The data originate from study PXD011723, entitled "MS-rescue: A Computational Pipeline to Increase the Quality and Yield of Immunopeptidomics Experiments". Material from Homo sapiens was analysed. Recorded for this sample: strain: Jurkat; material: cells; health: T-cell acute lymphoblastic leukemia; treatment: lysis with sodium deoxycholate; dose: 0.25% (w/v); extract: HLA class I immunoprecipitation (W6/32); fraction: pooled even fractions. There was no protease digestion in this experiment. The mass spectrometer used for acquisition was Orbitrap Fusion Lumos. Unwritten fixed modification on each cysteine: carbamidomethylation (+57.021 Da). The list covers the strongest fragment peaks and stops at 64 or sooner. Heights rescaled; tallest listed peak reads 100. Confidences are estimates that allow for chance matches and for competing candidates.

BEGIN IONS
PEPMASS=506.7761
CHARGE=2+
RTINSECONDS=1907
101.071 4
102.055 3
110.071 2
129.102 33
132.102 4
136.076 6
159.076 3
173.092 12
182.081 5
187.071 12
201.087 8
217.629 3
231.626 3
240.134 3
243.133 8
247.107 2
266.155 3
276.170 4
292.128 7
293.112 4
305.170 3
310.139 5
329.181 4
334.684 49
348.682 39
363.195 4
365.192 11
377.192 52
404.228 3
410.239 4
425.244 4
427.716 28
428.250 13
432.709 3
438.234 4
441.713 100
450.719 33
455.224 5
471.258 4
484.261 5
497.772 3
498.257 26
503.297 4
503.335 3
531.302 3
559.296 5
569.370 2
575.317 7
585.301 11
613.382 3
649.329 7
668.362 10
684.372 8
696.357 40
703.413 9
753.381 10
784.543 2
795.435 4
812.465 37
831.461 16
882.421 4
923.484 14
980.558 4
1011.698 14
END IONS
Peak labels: y6 (812.47), parent-NH3++ (498.26), b4 (428.25), a2 (173.09), y4 (585.30), b6 (703.41), y5 (684.37), b2 (201.09), y2-H2O (292.13), b5 (575.32), imm(Y) (136.08), y1 (182.08), y2 (310.14), b4-H2O (410.24), internal VFKQ (503.30), y7++ (471.26), y3 (438.23), y6-NH3 (795.44), b3 (329.18), y2-NH3 (293.11), imm(Q) (101.07), internal KVFK (503.34), internal FKQ (404.23), parent-H2O++ (497.77), imm(E) (102.06)
Assignment: AEKVFKQY
Certainty: confident, 99%
Close rivals: none close
PTMs: none
Calculated monoisotopic mass: 1011.5389 Da
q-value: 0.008
Species: Streptococcus sp.
Neutral mass: 1011.538 Da